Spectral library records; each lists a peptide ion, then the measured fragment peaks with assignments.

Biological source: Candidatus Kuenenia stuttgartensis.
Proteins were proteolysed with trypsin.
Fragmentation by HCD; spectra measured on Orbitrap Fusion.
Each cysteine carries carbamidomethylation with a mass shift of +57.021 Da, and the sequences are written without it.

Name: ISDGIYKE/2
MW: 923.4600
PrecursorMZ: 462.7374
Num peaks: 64
129.103 100
130.051 3 y1-H2O
130.087 2
136.077 21 imm(Y)
143.119 5
147.114 5
148.061 7 y1
149.046 5
155.119 3
167.056 7
173.130 52 a2
173.472 2
178.054 15
179.038 3
183.114 3 b2-H2O
195.089 4
201.125 28 b2
203.068 4 SD internal
210.027 3
223.065 4
239.150 3
240.136 3
247.145 7
258.146 10 y2-H2O
259.130 7 y2-NH3
260.089 24 SDG internal
275.141 5
276.157 71 y2
286.141 30 DGI internal
292.167 88 YK internal
298.142 3 b3-H2O
309.157 3
327.168 11
334.178 3 GIY internal
341.020 11
345.179 26 a4
355.163 9 b4-H2O
359.030 82
373.174 32 b4
412.216 2
421.211 6 y3-H2O
423.154 4
429.091 30
439.221 63 y3
449.206 7 DGIY internal
458.263 3
475.244 3
491.216 4
508.243 11
518.228 6
536.238 11
552.306 4 y4
609.328 34 y5
638.308 3
664.333 3
677.349 3
682.345 3
685.465 4
695.330 24
706.346 3 y6-H2O
724.355 35 y6
725.398 3
793.378 12 y7-H2O
811.388 100 y7
Conf.: 99%

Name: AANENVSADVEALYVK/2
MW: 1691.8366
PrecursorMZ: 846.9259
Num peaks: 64
121.035 4
128.481 5
129.103 9 y1-H2O
136.077 8 imm(Y)
136.638 5
136.701 4
143.082 5 b2
145.594 5
145.597 4
145.717 4
147.114 7 y1
155.463 4
155.596 5
160.044 5
166.368 5
166.372 4
166.445 4
166.509 4
173.470 9
176.021 4
178.054 33
178.611 4
206.966 4
210.026 23
223.997 4
226.083 5 NE-H2O internal
243.110 4
244.094 19 NE internal
246.183 7 y2
257.126 12 b3
260.042 5
262.058 4
272.173 5
317.503 4
358.138 11 NEN internal
386.169 9 b4
409.246 18 y3
438.164 7
455.191 7
457.206 5 NENV internal
466.159 5
483.186 12 b5-NH3
500.212 10 b5
511.218 4
522.331 10 y4
537.233 5
554.260 9
555.243 5
565.228 5
573.254 7
582.254 10 b6-NH3
593.369 11 y5
599.282 13 b6
686.341 7
722.412 10 y6
821.481 10 y7
849.403 6
936.508 19 y8
1007.545 24 y9
1094.578 100 y10
1186.648 8
1193.646 25 y11
1307.690 20 y12
1436.732 5 y13
Conf.: 99%

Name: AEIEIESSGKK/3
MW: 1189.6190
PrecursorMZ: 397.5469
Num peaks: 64
129.067 10
129.103 78 y1-H2O
130.051 4
130.087 13 y1-NH3
141.067 3
141.103 4
147.114 19 y1
155.082 28
156.078 9
170.118 3
173.093 85 a2
173.470 6
175.120 4
178.054 13
181.098 6
181.276 4
186.125 36 GK internal
187.026 4
194.727 3
197.130 49
201.088 45 b2
201.125 3
209.093 7
210.026 3
215.140 100 EI-CO internal
225.125 14 EI-H2O internal
227.125 4
243.135 52 EI internal
246.440 3
262.141 6
273.157 12 SGK internal
275.127 5
275.209 9 y2
293.137 3
309.168 9 y6-H2O++
314.173 10 b3
332.231 17 y3
338.184 4
342.179 4
354.168 9 EIE-H2O internal
360.190 7 SSGK internal
372.178 5 EIE internal
375.227 4
378.200 4
380.195 3
409.185 7
419.263 23 y4
430.232 12 y8-H2O++
435.201 3
443.216 9 b4
452.228 9
488.286 5 y5-H2O
489.233 6
506.296 57 y5
523.290 3
535.265 3
565.312 6
602.318 3
617.329 26 y6-H2O
635.339 54 y6
730.413 4 y7-H2O
748.424 53 y7
859.456 14 y8-H2O
877.467 31 y8
Conf.: 99%